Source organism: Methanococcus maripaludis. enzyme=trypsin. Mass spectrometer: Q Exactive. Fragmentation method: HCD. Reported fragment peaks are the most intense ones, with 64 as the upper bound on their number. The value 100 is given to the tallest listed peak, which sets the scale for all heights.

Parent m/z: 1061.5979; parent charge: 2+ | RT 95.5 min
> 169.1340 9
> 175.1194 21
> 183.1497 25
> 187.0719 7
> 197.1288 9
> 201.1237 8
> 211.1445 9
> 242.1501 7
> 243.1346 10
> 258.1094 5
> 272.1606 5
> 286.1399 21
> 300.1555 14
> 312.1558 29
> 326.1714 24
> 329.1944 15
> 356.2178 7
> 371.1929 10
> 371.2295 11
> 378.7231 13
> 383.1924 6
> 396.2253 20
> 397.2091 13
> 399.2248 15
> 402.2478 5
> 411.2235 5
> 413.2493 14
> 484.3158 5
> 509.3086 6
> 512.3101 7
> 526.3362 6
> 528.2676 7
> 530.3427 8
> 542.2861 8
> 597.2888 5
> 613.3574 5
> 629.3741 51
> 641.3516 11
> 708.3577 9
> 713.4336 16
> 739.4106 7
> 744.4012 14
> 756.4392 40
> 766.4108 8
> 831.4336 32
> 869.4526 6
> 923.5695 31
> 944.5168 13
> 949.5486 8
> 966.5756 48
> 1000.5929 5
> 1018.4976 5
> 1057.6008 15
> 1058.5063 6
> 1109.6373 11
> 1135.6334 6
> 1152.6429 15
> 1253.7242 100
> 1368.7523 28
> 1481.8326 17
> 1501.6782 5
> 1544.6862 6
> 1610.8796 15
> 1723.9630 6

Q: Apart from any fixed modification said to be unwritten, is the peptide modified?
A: Yes, report deamidation on N14.

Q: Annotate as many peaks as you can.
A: 175.1194: y1 +R; 402.2478: y3 +VQ; 629.3741: y5 +QV; 744.4012: y6 +N(deam); 831.4336: y7 +S; 944.5168: y8 +I; 1057.6008: y9 +L; 1253.7242: y11 +PV; 1368.7523: y12 +D; 1481.8326: y13 +L; 1610.8796: y14 +E; 1723.9630: y15 +L; 286.1399: b3 +VGE; 399.2248: b4 +I; 512.3101: b5 +L; 641.3516: b6 +E; 371.2295: a4; 484.3158: a5; 613.3574: a6; 169.1340: internal PV-CO; 187.0719: internal GE; 197.1288: internal PV; 201.1237: internal IS; 243.1346: internal EI; 300.1555: internal GEI; 312.1558: internal DPV; 326.1714: internal LDP; 356.2178: internal EIL

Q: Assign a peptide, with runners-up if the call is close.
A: VGEILELDPVLISN(deam)QVVQR (0.95)

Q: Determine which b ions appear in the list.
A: b3, b4, b5 and b6.

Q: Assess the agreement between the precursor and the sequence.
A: theoretical_mz=1061.5913; error=+6.2 ppm.